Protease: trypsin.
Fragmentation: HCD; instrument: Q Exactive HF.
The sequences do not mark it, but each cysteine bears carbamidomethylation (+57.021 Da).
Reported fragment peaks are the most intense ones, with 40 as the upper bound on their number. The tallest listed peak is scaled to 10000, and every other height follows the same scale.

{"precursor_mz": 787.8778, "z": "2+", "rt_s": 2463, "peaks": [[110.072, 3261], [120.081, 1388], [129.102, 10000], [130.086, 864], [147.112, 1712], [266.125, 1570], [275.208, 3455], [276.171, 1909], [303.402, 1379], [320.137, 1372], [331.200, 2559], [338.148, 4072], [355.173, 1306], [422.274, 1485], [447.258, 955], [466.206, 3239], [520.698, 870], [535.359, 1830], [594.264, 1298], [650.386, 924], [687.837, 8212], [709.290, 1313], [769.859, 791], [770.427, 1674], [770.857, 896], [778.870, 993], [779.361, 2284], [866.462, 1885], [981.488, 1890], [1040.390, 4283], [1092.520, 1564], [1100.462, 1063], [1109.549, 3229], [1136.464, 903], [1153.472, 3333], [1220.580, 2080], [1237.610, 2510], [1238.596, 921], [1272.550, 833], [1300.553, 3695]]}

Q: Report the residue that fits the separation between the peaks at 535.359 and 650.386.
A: Gap 115.027: aspartate (D), residue mass 115.027.

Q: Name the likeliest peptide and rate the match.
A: AEHQQDSEDLFKK
Confidence: confident, 99%

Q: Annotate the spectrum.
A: 110.072 imm. H | 120.081 imm. F | 129.102 y1-H2O+ | 130.086 y1-NH3+ | 147.112 y1+ | 266.125 internal HQ | 275.208 y2+ | 276.171 internal FK | 320.137 b3-H2O+ | 338.148 b3+ | 422.274 y3+ | 466.206 b4+ | 520.698 b9++ | 535.359 y4+ | 594.264 b5+ | 650.386 y5+ | 687.837 y11++ | 709.290 b6+ | 778.870 p-H2O++ | 779.361 p-NH3++ | 866.462 y7+ | 981.488 y8+ | 1040.390 b9+ | 1092.520 y9-NH3+ | 1109.549 y9+ | 1136.464 b10-NH3+ | 1153.472 b10+ | 1220.580 y10-NH3+ | 1237.610 y10+ | 1272.550 a11+ | 1300.553 b11+

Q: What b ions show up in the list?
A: b3, b4, b5, b6, b9, b10 and b11.

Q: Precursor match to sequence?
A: Theoretical m/z 787.8759; mass error +2.4 ppm.